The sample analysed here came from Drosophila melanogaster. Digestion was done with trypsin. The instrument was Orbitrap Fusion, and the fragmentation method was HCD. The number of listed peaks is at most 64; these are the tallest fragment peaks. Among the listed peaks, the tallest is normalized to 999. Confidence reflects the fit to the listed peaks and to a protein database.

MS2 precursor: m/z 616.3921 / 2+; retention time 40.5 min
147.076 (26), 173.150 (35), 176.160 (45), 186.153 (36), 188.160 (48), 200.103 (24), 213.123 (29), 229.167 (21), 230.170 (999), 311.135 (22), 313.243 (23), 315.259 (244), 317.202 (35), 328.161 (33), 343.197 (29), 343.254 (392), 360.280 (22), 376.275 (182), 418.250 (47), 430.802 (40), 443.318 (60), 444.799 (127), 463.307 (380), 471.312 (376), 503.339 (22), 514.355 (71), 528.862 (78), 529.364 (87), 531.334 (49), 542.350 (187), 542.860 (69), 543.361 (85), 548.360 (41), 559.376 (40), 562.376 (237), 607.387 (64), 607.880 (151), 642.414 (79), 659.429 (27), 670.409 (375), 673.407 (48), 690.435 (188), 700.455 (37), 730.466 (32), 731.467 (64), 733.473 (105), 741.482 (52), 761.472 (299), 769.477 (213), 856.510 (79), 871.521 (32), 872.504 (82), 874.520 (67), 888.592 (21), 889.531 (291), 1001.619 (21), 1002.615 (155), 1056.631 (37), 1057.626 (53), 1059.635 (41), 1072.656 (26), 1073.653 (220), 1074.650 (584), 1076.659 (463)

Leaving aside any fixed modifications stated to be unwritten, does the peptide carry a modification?
Yes - a TMT 6/10/11-plex tag on the N-terminus and a TMT 6/10/11-plex tag on K7.

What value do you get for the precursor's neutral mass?
Multiplying (m/z − 1.00728) by 2 gives a neutral mass of 1230.770 Da.

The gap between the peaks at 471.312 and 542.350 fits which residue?
Observed difference: 71.038. Matching residue: alanine (A). Residue mass: 71.037.

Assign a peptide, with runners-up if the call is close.
[TMT6plex]-LQAQVSK[TMT6plex]
Conf.: 99%

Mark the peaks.
internal QA 200.103
cleaved tag 230.170
a1 315.259
internal QAQ 328.161
b1 343.254
y1 376.275
a2 443.318
y2 463.307
b2 471.312
a3 514.355
b3 542.350
y3 562.376
precursor-H2O(2+) 607.387
precursor-NH3(2+) 607.880
a4 642.414
b4 670.409
y4-NH3 673.407
y4 690.435
a5 741.482
y5 761.472
b5 769.477
b6 856.510
y6-H2O 871.521
y6-NH3 872.504
y6 889.531

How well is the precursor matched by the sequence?
The m/z should be 616.3924 in theory, so the error is -0.4 ppm.

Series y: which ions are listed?
y1, y2, y3, y4, y5 and y6.

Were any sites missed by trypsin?
None present.

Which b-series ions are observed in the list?
b1, b2, b3, b4, b5 and b6.